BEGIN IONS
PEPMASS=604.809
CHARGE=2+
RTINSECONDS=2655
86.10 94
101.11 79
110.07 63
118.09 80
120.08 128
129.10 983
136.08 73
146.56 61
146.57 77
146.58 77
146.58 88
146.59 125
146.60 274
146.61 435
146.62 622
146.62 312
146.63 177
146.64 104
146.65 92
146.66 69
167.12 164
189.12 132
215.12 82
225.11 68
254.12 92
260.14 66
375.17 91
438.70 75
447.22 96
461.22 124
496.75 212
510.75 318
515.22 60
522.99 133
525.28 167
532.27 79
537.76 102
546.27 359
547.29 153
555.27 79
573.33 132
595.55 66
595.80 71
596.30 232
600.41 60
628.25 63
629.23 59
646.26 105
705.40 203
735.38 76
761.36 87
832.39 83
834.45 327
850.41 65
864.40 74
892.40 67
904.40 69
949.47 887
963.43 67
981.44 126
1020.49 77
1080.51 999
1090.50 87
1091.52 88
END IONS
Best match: KMDENRFVAV
Chance of being right: 99%
Mods: none; Formula: C52H85N15O16S; Theoretical neutral mass: 1207.6019 Da; Matched intensity: 41%; Backbone bonds with an ion: 7 of 9; Stretches of unproven order: N5-F7
Ion assignments: a1 (101.11) | y1 (118.09) | imm F (120.08) | y2 (189.12) | b2 (260.14) | b3 (375.17) | b7²⁺ (461.22) | b8²⁺ (510.75) | internal-DENR (515.22) | b9-NH3²⁺ (537.76) | b9²⁺ (546.27) | precursor-H2O²⁺ (595.80) | precursor-NH3²⁺ (596.30) | y6 (705.40) | y7 (834.45) | b7-NH3 (904.40) | y8 (949.47) | b8 (1020.49) | y9 (1080.51)

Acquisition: The sample material stems from Homo sapiens. Sample conditions: run type: fraction series; strain: SK-N-MC expressing HLA-A*02:01; material: cells; health: Ewing sarcoma; treatment: interferon gamma; dose: 100 IU/mL; time: 24 h; extract: HLA class I peptides (bb7.2 immunoprecipitation); fraction: 7. Measurement was carried out with no protease digestion. Mass spectrometer: Orbitrap Fusion. Fragmentation method: HCD.